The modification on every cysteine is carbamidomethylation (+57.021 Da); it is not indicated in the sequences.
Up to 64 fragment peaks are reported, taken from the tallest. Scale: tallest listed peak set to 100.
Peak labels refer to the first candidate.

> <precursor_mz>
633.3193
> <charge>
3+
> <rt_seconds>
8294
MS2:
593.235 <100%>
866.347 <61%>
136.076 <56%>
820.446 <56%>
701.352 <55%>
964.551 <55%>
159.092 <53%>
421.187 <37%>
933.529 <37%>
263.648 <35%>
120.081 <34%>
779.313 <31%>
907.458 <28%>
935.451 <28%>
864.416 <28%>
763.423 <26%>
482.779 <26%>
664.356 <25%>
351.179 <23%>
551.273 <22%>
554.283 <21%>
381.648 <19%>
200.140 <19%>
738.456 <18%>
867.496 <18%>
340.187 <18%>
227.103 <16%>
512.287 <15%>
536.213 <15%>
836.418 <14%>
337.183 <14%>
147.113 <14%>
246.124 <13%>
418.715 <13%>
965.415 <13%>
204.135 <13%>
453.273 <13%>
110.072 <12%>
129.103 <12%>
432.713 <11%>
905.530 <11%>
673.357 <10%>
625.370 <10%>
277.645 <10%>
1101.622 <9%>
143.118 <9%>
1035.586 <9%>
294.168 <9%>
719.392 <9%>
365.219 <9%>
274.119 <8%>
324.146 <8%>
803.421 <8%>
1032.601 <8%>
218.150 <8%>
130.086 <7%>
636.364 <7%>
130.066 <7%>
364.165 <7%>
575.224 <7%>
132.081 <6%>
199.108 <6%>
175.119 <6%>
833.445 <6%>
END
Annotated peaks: 147.113 is y1+, 204.135 is y2+, 364.165 is y3+, 421.187 is y4+, 536.213 is y5+, 593.235 is y6+, 779.313 is y7+, 866.347 is y8+, 965.415 is y9+, 551.273 is b4+, 664.356 is b5+, 763.423 is b6+, 820.446 is b7+, 933.529 is b8+, 1032.601 is b9+, 129.103 is y1-H2O+, 130.086 is y1-NH3+, 575.224 is y6-H2O+, 381.648 is y7-NH3++, 803.421 is b7-NH3+, 1101.622 is b10-H2O+, 673.357 is b12-NH3++, 200.140 is a2+, 636.364 is a5+, 905.530 is a8+, 246.124 is int. SW-CO, 274.119 is int. SW, 324.146 is int. WH, 110.072 is immonium H, 159.092 is immonium W
Best hit: NIWHLVGIVSWGDGCGK
Certainty: 99%
Modified residues: only the fixed ones; Monoisotopic mass: 1896.9305 Da; Mass error: +2.9 ppm; Protein: Transmembrane protease serine 11B (TMPRSS11B, Q86T26); Location: 377-393; Species: Homo sapiens; Observed mass: 1896.936 Da

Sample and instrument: The biological source of the sample is Homo sapiens. Proteins were proteolysed with trypsin. Fragmentation was done with HCD.